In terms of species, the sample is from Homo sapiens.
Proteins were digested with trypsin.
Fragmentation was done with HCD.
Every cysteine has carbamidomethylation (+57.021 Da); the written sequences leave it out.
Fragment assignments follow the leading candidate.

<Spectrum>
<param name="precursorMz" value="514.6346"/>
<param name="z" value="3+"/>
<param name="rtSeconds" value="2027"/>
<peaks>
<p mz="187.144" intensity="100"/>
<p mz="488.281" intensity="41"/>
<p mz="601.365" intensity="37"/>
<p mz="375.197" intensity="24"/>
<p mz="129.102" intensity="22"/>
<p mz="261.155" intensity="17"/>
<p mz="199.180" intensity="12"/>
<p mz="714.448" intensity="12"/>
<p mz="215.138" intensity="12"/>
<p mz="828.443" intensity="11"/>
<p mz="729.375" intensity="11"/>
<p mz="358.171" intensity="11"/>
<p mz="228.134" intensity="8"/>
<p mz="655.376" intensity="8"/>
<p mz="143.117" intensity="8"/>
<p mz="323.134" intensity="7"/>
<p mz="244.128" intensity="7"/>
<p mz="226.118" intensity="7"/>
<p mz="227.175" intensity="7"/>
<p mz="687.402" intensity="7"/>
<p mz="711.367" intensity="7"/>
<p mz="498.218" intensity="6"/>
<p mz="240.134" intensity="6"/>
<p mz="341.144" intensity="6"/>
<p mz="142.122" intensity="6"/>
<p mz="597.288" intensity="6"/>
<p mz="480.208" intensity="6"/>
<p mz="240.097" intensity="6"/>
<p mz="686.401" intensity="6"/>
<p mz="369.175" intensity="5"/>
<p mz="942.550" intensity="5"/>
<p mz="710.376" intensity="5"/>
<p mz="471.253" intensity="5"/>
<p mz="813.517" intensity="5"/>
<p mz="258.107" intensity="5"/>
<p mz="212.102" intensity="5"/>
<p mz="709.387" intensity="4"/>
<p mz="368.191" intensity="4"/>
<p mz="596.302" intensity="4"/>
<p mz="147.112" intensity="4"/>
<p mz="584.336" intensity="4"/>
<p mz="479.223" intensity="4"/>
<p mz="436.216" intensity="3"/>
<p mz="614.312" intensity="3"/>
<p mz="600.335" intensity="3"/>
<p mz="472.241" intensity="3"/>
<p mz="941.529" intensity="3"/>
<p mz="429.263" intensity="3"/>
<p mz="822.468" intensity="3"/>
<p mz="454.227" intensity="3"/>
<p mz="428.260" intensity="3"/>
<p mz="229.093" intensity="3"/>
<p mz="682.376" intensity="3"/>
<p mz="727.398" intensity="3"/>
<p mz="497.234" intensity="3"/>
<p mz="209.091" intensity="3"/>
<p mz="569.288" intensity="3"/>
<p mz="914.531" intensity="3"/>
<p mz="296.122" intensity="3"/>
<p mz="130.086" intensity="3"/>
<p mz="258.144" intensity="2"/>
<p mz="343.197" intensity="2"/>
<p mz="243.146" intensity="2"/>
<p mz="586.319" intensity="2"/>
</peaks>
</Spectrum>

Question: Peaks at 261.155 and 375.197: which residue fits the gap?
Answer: Subtraction gives 114.042, which matches the residue mass of asparagine (N) (114.043).

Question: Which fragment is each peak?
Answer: 147.112 = y1, 261.155 = y2, 375.197 = y3, 488.281 = y4, 601.365 = y5, 714.448 = y6, 813.517 = y7, 215.138 = b2, 343.197 = b3, 472.241 = b4, 600.335 = b5, 729.375 = b6, 828.443 = b7, 941.529 = b8, 129.102 = y1-H2O, 130.086 = y1-NH3, 243.146 = y2-H2O, 244.128 = y2-NH3, 358.171 = y3-NH3, 471.253 = y4-NH3, 584.336 = y5-NH3, 655.376 = y11-H2O^2, 454.227 = b4-H2O, 711.367 = b6-H2O, 187.144 = a2, 199.180 = internal II-CO, 227.175 = internal II, 228.134 = internal LN, 229.093 = internal NN, 240.097 = internal QE-H2O, 240.134 = internal EK-H2O, 258.107 = internal QE, 258.144 = internal EK

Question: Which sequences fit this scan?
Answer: TIQEKEVIILNNK
Chance of being right: 99%
Alternatives: none found

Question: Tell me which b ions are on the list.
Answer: b2, b3, b4, b5, b6, b7 and b8.

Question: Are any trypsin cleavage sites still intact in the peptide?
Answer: Missed cleavages: 1; C-terminal to K5.

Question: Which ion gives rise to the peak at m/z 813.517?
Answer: The annotation at m/z 813.517 is y7, which stands for the last 7 residues (VIILNNK), charge 1+.